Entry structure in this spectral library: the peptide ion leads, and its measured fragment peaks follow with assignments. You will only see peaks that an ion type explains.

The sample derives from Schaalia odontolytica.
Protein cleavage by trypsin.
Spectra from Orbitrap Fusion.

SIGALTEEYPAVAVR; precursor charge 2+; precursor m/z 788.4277
{173.128, 5112} "a2+"
{175.119, 267} "y1+"
{201.123, 1992} "b2+"
{242.150, 227} "int IGA"
{258.144, 1948} "b3+"
{301.186, 527} "a4+"
{311.171, 698} "b4-H2O+"
{329.181, 1086} "b4+"
{345.224, 556} "y3+"
{414.270, 376} "a5+"
{424.256, 339} "b5-H2O+"
{442.263, 278} "b5+"
{612.382, 3792} "y6+"
{775.445, 3334} "y7+"
{904.488, 3769} "y8+"
{1015.512, 246} "y9-H2O+"
{1033.531, 5052} "y9+"
{1116.570, 442} "y10-H2O+"
{1134.578, 10000} "y10+"
{1229.654, 442} "y11-H2O+"
{1247.661, 3535} "y11+"
{1318.700, 252} "y12+"
{1357.721, 384} "y13-H2O+"
{1375.719, 1800} "y13+"
Conf.: probable, 90%

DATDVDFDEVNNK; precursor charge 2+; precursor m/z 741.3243
{187.071, 2076} "b2+"
{375.198, 1084} "y3+"
{403.146, 1620} "b4+"
{718.336, 1510} "y6+"
{963.401, 1092} "y8-NH3+"
{980.431, 10000} "y8+"
{1194.527, 2385} "y10+"
{1277.573, 3078} "y11-H2O+"
{1295.569, 5364} "y11+"
Conf.: secure, 99%

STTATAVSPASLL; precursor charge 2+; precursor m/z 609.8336
{132.102, 1820} "y1+"
{189.087, 1918} "b2+"
{238.118, 4591} "int SPA-H2O"
{245.186, 2702} "y2+"
{256.129, 4920} "int SPA"
{272.125, 3119} "b3-H2O+"
{343.160, 6408} "b4-H2O+"
{369.213, 1652} "int PASL"
{444.211, 1593} "b5-H2O+"
{500.308, 7447} "y5+"
{515.245, 5816} "b6-H2O+"
{533.259, 2769} "b6+"
{587.340, 10000} "y6+"
{614.314, 6264} "b7-H2O+"
{632.328, 5010} "b7+"
{701.346, 5713} "b8-H2O+"
{719.357, 3736} "b8+"
{956.470, 4594} "b11-H2O+"
{974.485, 2409} "b11+"
Conf.: secure, 99%

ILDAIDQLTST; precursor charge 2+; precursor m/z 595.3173
{120.066, 1113} "y1+"
{189.087, 1915} "y2-H2O+"
{199.180, 2463} "a2+"
{207.097, 1641} "y2+"
{227.175, 1238} "b2+"
{300.154, 1284} "int LDA"
{342.203, 1530} "b3+"
{357.177, 1185} "int IDQ"
{413.240, 1852} "b4+"
{458.222, 515} "int DQLT"
{641.344, 699} "b6+"
{759.382, 566} "y7-H2O+"
{769.412, 2566} "b7+"
{777.393, 1517} "y7+"
{963.452, 10000} "y9+"
Conf.: secure, 99%